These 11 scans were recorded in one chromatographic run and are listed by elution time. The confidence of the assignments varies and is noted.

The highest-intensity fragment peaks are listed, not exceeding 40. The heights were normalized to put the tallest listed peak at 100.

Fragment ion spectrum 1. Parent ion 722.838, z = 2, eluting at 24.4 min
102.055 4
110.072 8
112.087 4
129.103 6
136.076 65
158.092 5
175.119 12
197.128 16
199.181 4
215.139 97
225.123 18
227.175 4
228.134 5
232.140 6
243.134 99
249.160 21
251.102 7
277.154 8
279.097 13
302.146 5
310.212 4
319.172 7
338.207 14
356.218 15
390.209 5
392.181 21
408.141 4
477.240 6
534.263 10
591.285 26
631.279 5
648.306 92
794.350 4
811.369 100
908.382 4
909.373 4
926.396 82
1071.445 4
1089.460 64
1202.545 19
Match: ELLYDYGGGSASGR
Estimated confidence: 99%
Other contenders: none found
Elemental formula: C62H93N17O23
Residues whose order the peaks leave open: E1-L2
Identified fragments:
102.055 4 a1+
110.072 8 ?
112.087 4 imm R-NH3
129.103 6 ?
136.076 65 imm Y
158.092 5 y1-NH3+
175.119 12 y1+
197.128 16 ?
199.181 4 internal-LL-CO
215.139 97 a2+
225.123 18 b2-H2O+
227.175 4 internal-LL
228.134 5 ?
232.140 6 y2+
243.134 99 b2+
249.160 21 internal-LY-CO
251.102 7 internal-YD-CO
277.154 8 internal-LY
279.097 13 internal-YD
302.146 5 y3-NH3+
310.212 4 ?
319.172 7 y3+
338.207 14 b3-H2O+
356.218 15 b3+
390.209 5 y4+
392.181 21 internal-LYD
408.141 4 ?
477.240 6 y5+
534.263 10 y6+
591.285 26 y7+
631.279 5 y8-NH3+
648.306 92 y8+
794.350 4 y9-NH3+
811.369 100 y9+
908.382 4 y10-H2O+
909.373 4 y10-NH3+
926.396 82 y10+
1071.445 4 y11-H2O+
1089.460 64 y11+
1202.545 19 y12+

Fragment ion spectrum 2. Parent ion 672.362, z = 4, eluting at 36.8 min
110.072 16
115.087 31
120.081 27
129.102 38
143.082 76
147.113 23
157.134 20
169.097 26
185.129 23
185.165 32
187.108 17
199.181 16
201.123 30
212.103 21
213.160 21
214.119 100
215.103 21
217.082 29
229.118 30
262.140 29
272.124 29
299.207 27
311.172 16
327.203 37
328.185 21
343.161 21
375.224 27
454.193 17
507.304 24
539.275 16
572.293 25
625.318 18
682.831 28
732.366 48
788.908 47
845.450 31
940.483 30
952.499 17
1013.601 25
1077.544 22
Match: AAALVEAGVDVIIVDTAHGHSQGVLDK picked at isotope +1
Estimated confidence: 99%
Other contenders: none found
Elemental formula: C117H193N33O39
Protein: Inosine-5'-monophosphate dehydrogenase (guaB, A0A291IDT7)
Residues: 232-258
Residues whose order the peaks leave open: V5-V9, D10-V11, T16-A17, G19-V24
Identified fragments:
110.072 16 imm H
115.087 31 a2+
120.081 27 ?
129.102 38 y1-H2O+
143.082 76 b2+
147.113 23 y1+
157.134 20 internal-AL-CO
169.097 26 ?
185.129 23 internal-AL
185.165 32 internal-LV-CO
187.108 17 internal-VD-CO
199.181 16 ?
201.123 30 internal-VE-CO
212.103 21 ?
213.160 21 internal-LV
214.119 100 b3+
215.103 21 internal-VD
217.082 29 internal-DT
229.118 30 internal-VE
262.140 29 y2+
272.124 29 internal-GVD
299.207 27 a4+
311.172 16 ?
327.203 37 b4+
328.185 21 internal-DVI
343.161 21 internal-AGVD
375.224 27 y3+
454.193 17 ?
507.304 24 ?
539.275 16 y10++
572.293 25 ?
625.318 18 y12++
682.831 28 y13++
732.366 48 y14++
788.908 47 y15++
845.450 31 y16++
940.483 30 y9+
952.499 17 y18++
1013.601 25 ?
1077.544 22 y10+

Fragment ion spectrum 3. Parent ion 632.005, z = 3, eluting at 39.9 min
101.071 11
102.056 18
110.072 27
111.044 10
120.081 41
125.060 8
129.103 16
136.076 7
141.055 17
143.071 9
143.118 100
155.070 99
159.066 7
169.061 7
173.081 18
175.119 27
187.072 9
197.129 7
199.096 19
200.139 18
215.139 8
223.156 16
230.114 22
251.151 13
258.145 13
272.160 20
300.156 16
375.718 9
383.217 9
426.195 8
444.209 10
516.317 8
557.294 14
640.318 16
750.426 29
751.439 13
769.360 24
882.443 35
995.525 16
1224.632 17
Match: (+57.02)-IESGLITQILEQEAHR
Estimated confidence: 70%
Other contenders: something unlisted [30%]
Identified fragments:
101.071 11 imm Q
102.056 18 imm E
110.072 27 imm H
111.044 10 ?
120.081 41 ?
125.060 8 ?
129.103 16 ?
136.076 7 ?
141.055 17 ?
143.071 9 ?
143.118 100 a1+
155.070 99 ?
159.066 7 ?
169.061 7 ?
173.081 18 ?
175.119 27 y1+
187.072 9 ?
197.129 7 internal-IT-H2O
199.096 19 ?
200.139 18 ?
215.139 8 internal-IT
223.156 16 ?
230.114 22 internal-TQ
251.151 13 ?
258.145 13 internal-SGL
272.160 20 a2+
300.156 16 b2+
375.718 9 ?
383.217 9 y3+
426.195 8 b4-H2O+
444.209 10 b4+
516.317 8 ?
557.294 14 b5+
640.318 16 y5+
750.426 29 ?
751.439 13 ?
769.360 24 y6+
882.443 35 y7+
995.525 16 y8+
1224.632 17 y10+

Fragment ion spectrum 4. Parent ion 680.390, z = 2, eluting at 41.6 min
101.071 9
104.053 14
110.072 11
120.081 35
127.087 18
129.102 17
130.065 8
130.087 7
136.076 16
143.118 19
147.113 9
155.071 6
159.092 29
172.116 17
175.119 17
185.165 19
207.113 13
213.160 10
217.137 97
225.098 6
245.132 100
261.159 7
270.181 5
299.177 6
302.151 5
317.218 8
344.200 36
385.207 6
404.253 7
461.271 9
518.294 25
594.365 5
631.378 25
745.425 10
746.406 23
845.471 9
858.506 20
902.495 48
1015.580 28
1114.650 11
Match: MLVLGVDIGGSGIK picked at isotope +1
Estimated confidence: 99%
Other contenders: none found
Elemental formula: C60H107N15O18S
Residues whose order the peaks leave open: M1-L2, G12-I13
Identified fragments:
101.071 9 ?
104.053 14 imm M
110.072 11 ?
120.081 35 ?
127.087 18 ?
129.102 17 y1-H2O+
130.065 8 ?
130.087 7 y1-NH3+
136.076 16 ?
143.118 19 ?
147.113 9 y1+
155.071 6 ?
159.092 29 ?
172.116 17 ?
175.119 17 ?
185.165 19 internal-LV-CO
207.113 13 ?
213.160 10 internal-LV
217.137 97 a2+
225.098 6 ?
245.132 100 b2+
261.159 7 ?
270.181 5 internal-VLG
299.177 6 ?
302.151 5 ?
317.218 8 y3+
344.200 36 b3+
385.207 6 internal-LGVD
404.253 7 y4+
461.271 9 y5+
518.294 25 y6+
594.365 5 ?
631.378 25 y7+
745.425 10 ?
746.406 23 y8+
845.471 9 y9+
858.506 20 ?
902.495 48 y10+
1015.580 28 y11+
1114.650 11 y12+

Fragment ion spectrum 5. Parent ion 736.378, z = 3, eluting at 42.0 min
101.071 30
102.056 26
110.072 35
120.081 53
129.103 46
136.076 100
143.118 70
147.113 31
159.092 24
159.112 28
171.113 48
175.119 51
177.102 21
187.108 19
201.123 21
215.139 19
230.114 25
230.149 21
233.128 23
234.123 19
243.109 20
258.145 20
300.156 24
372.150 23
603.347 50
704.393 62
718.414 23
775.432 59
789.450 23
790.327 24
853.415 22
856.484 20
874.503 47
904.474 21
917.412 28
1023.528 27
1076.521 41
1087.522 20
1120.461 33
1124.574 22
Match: SVAQDAIVLAYGDDASLETIR
Estimated confidence: 90%
Other contenders: none found
Elemental formula: C95H155N25O35
Protein: Amino acid adenylation domain-containing protein (A1356_02510, A0AA91D9R0)
Residues: 2039-2059
Residues whose order the peaks leave open: S1-V2, Q4-Y11, G12-D13, S16-I20
Identified fragments:
101.071 30 imm Q
102.056 26 imm E
110.072 35 ?
120.081 53 ?
129.103 46 ?
136.076 100 imm Y
143.118 70 ?
147.113 31 ?
159.092 24 ?
159.112 28 a2+
171.113 48 ?
175.119 51 y1+
177.102 21 ?
187.108 19 b2+
201.123 21 ?
215.139 19 ?
230.114 25 ?
230.149 21 a3+
233.128 23 ?
234.123 19 ?
243.109 20 ?
258.145 20 b3+
300.156 24 internal-DAI
372.150 23 ?
603.347 50 ?
704.393 62 ?
718.414 23 y6+
775.432 59 ?
789.450 23 y7+
790.327 24 ?
853.415 22 ?
856.484 20 ?
874.503 47 ?
904.474 21 y8+
917.412 28 ?
1023.528 27 ?
1076.521 41 y10+
1087.522 20 ?
1120.461 33 ?
1124.574 22 ?

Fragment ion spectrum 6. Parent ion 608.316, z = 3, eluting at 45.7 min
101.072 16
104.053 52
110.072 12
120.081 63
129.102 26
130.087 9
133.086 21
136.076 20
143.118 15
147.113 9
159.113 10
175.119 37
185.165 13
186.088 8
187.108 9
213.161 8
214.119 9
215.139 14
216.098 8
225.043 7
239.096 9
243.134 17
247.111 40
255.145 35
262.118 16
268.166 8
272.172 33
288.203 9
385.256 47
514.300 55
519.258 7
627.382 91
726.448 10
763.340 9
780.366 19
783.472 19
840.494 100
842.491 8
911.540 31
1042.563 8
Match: VSQGFFNMAGGVLELPR picked at isotope +1
Estimated confidence: 99%
Other contenders: none found
Elemental formula: C82H128N22O23S
Protein: Exosortase (A1507_03605, A0A177N072)
Residues: 37-53
Residues whose order the peaks leave open: V1-S2, Q3-F5, F6-N7
Identified fragments:
101.072 16 imm Q
104.053 52 imm M
110.072 12 ?
120.081 63 imm F
129.102 26 ?
130.087 9 ?
133.086 21 ?
136.076 20 ?
143.118 15 ?
147.113 9 ?
159.113 10 a2+
175.119 37 y1+
185.165 13 internal-VL-CO
186.088 8 internal-QG
187.108 9 b2+
213.161 8 internal-VL
214.119 9 internal-GGV
215.139 14 internal-LE-CO
216.098 8 internal-SQ
225.043 7 ?
239.096 9 ?
243.134 17 internal-LE
247.111 40 ?
255.145 35 y2-NH3+
262.118 16 internal-FN
268.166 8 ?
272.172 33 y2+
288.203 9 ?
385.256 47 y3+
514.300 55 y4+
519.258 7 b5+
627.382 91 y5+
726.448 10 y6+
763.340 9 b7-NH3+
780.366 19 b7+
783.472 19 y7+
840.494 100 y8+
842.491 8 ?
911.540 31 y9+
1042.563 8 y10+

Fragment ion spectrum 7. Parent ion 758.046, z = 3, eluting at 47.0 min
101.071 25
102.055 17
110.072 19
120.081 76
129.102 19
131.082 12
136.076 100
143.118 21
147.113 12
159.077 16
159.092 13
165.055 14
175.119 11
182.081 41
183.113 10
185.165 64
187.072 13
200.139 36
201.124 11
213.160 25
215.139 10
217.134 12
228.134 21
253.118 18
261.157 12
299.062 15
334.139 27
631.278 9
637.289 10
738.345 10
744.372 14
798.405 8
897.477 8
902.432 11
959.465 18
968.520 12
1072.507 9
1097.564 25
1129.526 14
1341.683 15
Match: VISGSVLYGHEAAGPFAYLSAY
Estimated confidence: 60%
Other contenders: something unlisted [40%]
Identified fragments:
101.071 25 ?
102.055 17 imm E
110.072 19 imm H
120.081 76 imm F
129.102 19 ?
131.082 12 internal-SA-CO
136.076 100 imm Y
143.118 21 ?
147.113 12 ?
159.077 16 internal-SA
159.092 13 ?
165.055 14 ?
175.119 11 ?
182.081 41 y1+
183.113 10 internal-IS-H2O
185.165 64 a2+
187.072 13 ?
200.139 36 ?
201.124 11 internal-IS
213.160 25 b2+
215.139 10 ?
217.134 12 ?
228.134 21 ?
253.118 18 y2+
261.157 12 ?
299.062 15 ?
334.139 27 ?
631.278 9 ?
637.289 10 ?
738.345 10 ?
744.372 14 ?
798.405 8 ?
897.477 8 ?
902.432 11 ?
959.465 18 ?
968.520 12 ?
1072.507 9 ?
1097.564 25 ?
1129.526 14 ?
1341.683 15 b14+

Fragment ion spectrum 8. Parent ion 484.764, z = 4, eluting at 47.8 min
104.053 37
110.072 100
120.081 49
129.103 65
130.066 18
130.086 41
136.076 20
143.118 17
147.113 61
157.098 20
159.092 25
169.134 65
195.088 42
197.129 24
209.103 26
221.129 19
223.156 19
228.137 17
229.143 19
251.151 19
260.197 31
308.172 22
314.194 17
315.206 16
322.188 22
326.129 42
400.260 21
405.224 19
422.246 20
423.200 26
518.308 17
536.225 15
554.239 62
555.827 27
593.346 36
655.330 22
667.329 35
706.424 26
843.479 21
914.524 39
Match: MGHIDLASPVAHIWFLK picked at isotope +1
Estimated confidence: 99%
Other contenders: none found
Elemental formula: C92H139N23O21S
Residues whose order the peaks leave open: M1-H3, I4-D5, A7-S8, P9-V10, W14-F15
Identified fragments:
104.053 37 imm M
110.072 100 imm H
120.081 49 imm F
129.103 65 y1-H2O+
130.066 18 ?
130.086 41 y1-NH3+
136.076 20 ?
143.118 17 ?
147.113 61 y1+
157.098 20 ?
159.092 25 imm W
169.134 65 internal-PV-CO
195.088 42 internal-GH
197.129 24 internal-PV
209.103 26 internal-AH
221.129 19 ?
223.156 19 internal-HI-CO
228.137 17 ?
229.143 19 ?
251.151 19 internal-HI
260.197 31 y2+
308.172 22 internal-GHI
314.194 17 ?
315.206 16 ?
322.188 22 internal-AHI
326.129 42 b3+
400.260 21 ?
405.224 19 internal-PVAH
422.246 20 y6++
423.200 26 internal-GHID
518.308 17 internal-PVAHI
536.225 15 b5-H2O+
554.239 62 b5+
555.827 27 y9++
593.346 36 y4+
655.330 22 ?
667.329 35 b6+
706.424 26 y5+
843.479 21 y6+
914.524 39 y7+

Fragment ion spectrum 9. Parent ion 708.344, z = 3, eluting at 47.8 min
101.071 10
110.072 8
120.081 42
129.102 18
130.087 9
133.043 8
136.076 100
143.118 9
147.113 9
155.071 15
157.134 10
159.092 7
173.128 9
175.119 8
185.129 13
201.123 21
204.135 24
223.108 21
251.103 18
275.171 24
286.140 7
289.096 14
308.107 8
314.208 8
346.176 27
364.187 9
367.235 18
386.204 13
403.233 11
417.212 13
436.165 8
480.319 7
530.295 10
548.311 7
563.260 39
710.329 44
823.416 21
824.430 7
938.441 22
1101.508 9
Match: YSILALGDTSYDLFC(+57.02)QAGK picked at isotope +1
Estimated confidence: 99%
Other contenders: none found
Elemental formula: C95H144N22O31S
Residues whose order the peaks leave open: Y1-S2, L4-A5, L6-S10
Identified fragments:
101.071 10 imm Q
110.072 8 ?
120.081 42 imm F
129.102 18 y1-H2O+
130.087 9 y1-NH3+
133.043 8 imm C(cam)
136.076 100 imm Y
143.118 9 ?
147.113 9 y1+
155.071 15 ?
157.134 10 internal-LA-CO
159.092 7 ?
173.128 9 internal-SI-CO
175.119 8 ?
185.129 13 internal-LA
201.123 21 internal-SI
204.135 24 y2+
223.108 21 a2+
251.103 18 b2+
275.171 24 y3+
286.140 7 internal-LGD
289.096 14 internal-C(+57.02)Q
308.107 8 internal-FC(+57.02)
314.208 8 internal-SIL
346.176 27 b3-H2O+
364.187 9 b3+
367.235 18 ?
386.204 13 y4-NH3+
403.233 11 y4+
417.212 13 ?
436.165 8 internal-FC(+57.02)Q
480.319 7 ?
530.295 10 b5-H2O+
548.311 7 b5+
563.260 39 y5+
710.329 44 y6+
823.416 21 y7+
824.430 7 ?
938.441 22 y8+
1101.508 9 y9+

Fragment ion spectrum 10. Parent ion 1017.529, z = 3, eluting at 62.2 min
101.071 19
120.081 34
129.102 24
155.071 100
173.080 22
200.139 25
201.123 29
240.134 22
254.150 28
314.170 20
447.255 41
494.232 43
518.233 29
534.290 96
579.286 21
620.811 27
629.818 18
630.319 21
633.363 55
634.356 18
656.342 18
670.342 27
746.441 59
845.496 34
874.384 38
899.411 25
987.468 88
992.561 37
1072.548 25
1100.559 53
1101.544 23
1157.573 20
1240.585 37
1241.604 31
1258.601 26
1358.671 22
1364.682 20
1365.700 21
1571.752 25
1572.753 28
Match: TEMRPGAMLIGTVVDIENEFVIVSTQAK picked at isotope +2
Estimated confidence: 85%
Other contenders: TEMRPGAMLIGTVVDIEN(+0.98)EFVIVSTQAK picked at isotope +1 [5%]
Elemental formula: C133H222N34O43S2
Residues whose order the peaks leave open: T1-R4, P5-M8, V13-D15, E17-E19, T25-K28
Identified fragments under the best match:
101.071 19 imm Q
120.081 34 imm F
129.102 24 y1-H2O+
155.071 100 ?
173.080 22 ?
200.139 25 y2-H2O+
201.123 29 y2-NH3+
240.134 22 ?
254.150 28 ?
314.170 20 internal-VVD
447.255 41 y4+
494.232 43 b9++
518.233 29 b4+
534.290 96 y5+
579.286 21 b11++
620.811 27 b12-H2O++
629.818 18 b12++
630.319 21 b12++ isotope
633.363 55 y6+
634.356 18 ?
656.342 18 ?
670.342 27 b13-H2O++
746.441 59 y7+
845.496 34 y8+
874.384 38 b8+
899.411 25 ?
987.468 88 b9+
992.561 37 y9+
1072.548 25 ?
1100.559 53 b10+
1101.544 23 ?
1157.573 20 b11+
1240.585 37 b12-H2O+
1241.604 31 b12-NH3+
1258.601 26 b12+
1358.671 22 ?
1364.682 20 y12+
1365.700 21 ?
1571.752 25 b15+
1572.753 28 b15+ isotope

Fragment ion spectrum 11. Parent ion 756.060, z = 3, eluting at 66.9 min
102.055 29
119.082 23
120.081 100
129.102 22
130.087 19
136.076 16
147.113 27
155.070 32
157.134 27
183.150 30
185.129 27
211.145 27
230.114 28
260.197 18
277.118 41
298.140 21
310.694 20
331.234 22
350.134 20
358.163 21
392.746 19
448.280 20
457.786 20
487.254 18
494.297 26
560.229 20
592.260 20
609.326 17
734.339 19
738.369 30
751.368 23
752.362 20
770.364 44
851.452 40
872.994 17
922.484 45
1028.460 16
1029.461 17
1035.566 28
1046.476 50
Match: TQTNDPLFELALALEDYALK picked at isotope +1
Estimated confidence: 99%
Other contenders: none found
Elemental formula: C103H161N23O34
Protein: Citrate synthase (gltA, A0AA91DCN5)
Residues: 337-356
Residues whose order the peaks leave open: T1-Q2, T3-D5, P6-L7, F8-E9, L10-A11
Identified fragments:
102.055 29 imm E
119.082 23 ?
120.081 100 imm F
129.102 22 y1-H2O+
130.087 19 y1-NH3+
136.076 16 imm Y
147.113 27 y1+
155.070 32 ?
157.134 27 internal-LA-CO
183.150 30 internal-PL-CO
185.129 27 internal-LA
211.145 27 internal-PL
230.114 28 b2+
260.197 18 y2+
277.118 41 internal-FE
298.140 21 ?
310.694 20 ?
331.234 22 y3+
350.134 20 internal-DYA
358.163 21 internal-LED
392.746 19 ?
448.280 20 ?
457.786 20 ?
487.254 18 internal-PLFE
494.297 26 y4+
560.229 20 b5+
592.260 20 ?
609.326 17 y5+
734.339 19 ?
738.369 30 y6+
751.368 23 ?
752.362 20 b7-H2O+
770.364 44 b7+
851.452 40 y7+
872.994 17 ?
922.484 45 y8+
1028.460 16 b9-H2O+
1029.461 17 b9-NH3+
1035.566 28 y9+
1046.476 50 b9+

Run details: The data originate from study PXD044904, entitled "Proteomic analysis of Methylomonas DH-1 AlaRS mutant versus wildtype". Derived from Methylomonas sp. Sample conditions: strain: DH-1; material: cells; medium: nitrate mineral salts medium with 20% methane. The proteins had been digested by trypsin. Run on Q Exactive Plus, fragmented with HCD.